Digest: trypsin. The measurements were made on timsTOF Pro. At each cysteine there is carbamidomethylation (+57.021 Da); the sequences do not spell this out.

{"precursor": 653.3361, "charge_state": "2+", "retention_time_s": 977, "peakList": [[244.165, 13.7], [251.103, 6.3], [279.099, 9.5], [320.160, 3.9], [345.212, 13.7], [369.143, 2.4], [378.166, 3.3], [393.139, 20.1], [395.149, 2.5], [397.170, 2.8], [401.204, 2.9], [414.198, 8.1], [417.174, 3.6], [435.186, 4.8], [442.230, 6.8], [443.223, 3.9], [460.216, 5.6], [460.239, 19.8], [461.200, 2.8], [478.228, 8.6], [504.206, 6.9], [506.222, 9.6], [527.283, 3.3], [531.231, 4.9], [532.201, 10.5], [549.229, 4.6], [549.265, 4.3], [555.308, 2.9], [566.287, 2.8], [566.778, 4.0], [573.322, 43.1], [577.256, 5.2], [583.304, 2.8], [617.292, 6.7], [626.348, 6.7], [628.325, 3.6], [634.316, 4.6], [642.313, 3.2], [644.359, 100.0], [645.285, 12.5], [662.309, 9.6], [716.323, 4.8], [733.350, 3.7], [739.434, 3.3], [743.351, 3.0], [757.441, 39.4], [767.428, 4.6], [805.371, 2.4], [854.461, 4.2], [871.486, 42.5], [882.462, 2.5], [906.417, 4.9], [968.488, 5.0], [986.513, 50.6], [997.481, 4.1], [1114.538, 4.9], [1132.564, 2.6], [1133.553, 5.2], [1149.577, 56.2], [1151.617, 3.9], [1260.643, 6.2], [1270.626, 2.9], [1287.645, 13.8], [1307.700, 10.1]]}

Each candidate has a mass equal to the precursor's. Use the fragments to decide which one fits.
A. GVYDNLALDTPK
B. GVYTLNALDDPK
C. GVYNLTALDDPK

A - GVYDNLALDTPK. Totals of matched b and y ions: 14 for A, 4 for B and 4 for C.

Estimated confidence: very strong, 99%
Fragment matches:
244.165 → y2
251.103 → YD-CO internal
279.099 → YD internal
320.160 → b3
345.212 → y3
378.166 → VYD internal
393.139 → YDN internal
401.204 → ALDT internal
414.198 → DNLA internal
417.174 → b4-H2O
435.186 → b4
442.230 → y4-H2O
460.239 → y4
506.222 → YDNL internal
532.201 → b5-NH3
549.229 → b5
555.308 → y5-H2O
566.287 → y10-H2O²⁺
566.778 → y10-NH3²⁺
573.322 → y5
626.348 → y6-H2O
634.316 → a6
644.359 → y6
645.285 → b6-NH3
662.309 → b6
716.323 → b7-NH3
733.350 → b7
739.434 → y7-H2O
757.441 → y7
854.461 → y8-NH3
871.486 → y8
986.513 → y9
1149.577 → y10